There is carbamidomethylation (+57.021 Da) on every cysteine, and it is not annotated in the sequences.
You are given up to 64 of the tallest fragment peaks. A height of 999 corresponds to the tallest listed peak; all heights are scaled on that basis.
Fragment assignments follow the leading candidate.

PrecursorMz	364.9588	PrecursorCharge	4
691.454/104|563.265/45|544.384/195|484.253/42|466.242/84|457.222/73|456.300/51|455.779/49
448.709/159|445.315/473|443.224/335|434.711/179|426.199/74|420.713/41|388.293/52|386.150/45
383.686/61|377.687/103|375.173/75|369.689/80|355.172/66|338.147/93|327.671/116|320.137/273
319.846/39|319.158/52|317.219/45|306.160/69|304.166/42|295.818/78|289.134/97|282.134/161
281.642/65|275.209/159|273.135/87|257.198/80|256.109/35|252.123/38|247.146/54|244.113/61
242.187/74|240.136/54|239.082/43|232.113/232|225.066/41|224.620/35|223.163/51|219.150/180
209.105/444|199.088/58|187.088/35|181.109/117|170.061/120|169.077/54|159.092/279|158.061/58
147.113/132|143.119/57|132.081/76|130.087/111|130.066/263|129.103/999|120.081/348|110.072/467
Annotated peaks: 147.113 y1 +K; 275.209 y2 +K; 388.293 y3 +L; 445.315 y4 +G; 223.163 y4++; 544.384 y5 +V; 691.454 y6 +F; 209.105 b2 +HA; 338.147 b3 +E; 466.242 b4 +K; 383.686 b6++ +NW; 457.222 b7++ +F; 129.103 y1-H2O; 130.087 y1-NH3; 257.198 y2-H2O; 320.137 b3-H2O; 224.620 b4-H2O++; 563.265 b5-NH3; 281.642 b5-H2O++; 282.134 b5-NH3++; 375.173 b6-NH3++; 448.709 b7-NH3++; 181.109 a2; 219.150 internal FV-CO; 242.187 internal LK; 247.146 internal FV; 304.166 internal FVG; 443.224 internal AEKN; 110.072 immonium H; 120.081 immonium F; 159.092 immonium W
Candidate: HAEKNWFVGLKK
Confidence: 0.99
PTMs: none | Molecular formula: C69H105N19O16 | Error: +5.1 ppm | Matched intensity: 70% | Bonds covered: 9 of 11 | Species: Homo sapiens | Neutral mass: 1455.806 Da

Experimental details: The biological source of the sample is Homo sapiens. Digest: trypsin. Fragmented using HCD.